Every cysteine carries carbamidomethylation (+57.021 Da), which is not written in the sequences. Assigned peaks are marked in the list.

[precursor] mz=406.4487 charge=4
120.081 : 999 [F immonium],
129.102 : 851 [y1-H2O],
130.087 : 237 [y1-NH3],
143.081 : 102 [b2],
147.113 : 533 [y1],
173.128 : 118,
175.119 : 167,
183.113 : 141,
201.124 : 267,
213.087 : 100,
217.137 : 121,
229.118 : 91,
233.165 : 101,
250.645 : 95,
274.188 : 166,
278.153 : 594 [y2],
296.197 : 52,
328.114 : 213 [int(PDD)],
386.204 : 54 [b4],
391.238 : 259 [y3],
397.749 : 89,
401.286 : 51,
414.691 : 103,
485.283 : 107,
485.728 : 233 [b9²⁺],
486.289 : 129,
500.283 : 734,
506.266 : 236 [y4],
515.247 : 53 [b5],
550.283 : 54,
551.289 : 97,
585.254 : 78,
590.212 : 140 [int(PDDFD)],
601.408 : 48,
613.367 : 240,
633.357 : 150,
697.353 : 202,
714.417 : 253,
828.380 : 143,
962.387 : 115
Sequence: AAKDEKPDDFDIMK (very strong, 99%)
Modified residues: none; Molecular formula: C70H111N17O25S; Calculated mass: 1621.7658 Da; Error: -0.0 ppm; Protein's organism: Trichoplusia ni; Measured neutral mass: 1621.766 Da; Stretches of unproven order: K3-D4, K6-D9

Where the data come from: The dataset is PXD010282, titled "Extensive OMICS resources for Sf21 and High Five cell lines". The study's record names Spodoptera frugiperda and Trichoplusia ni. Sample details: strain: High Five; material: cells; extract: tryptic peptides, high pH reversed-phase prefractionated; method: MaxQuant Andromeda peak list, HCD FTMS. Digest: trypsin. Peaks come from MaxQuant's processed lists, in which most multiply charged fragments are given as 1+.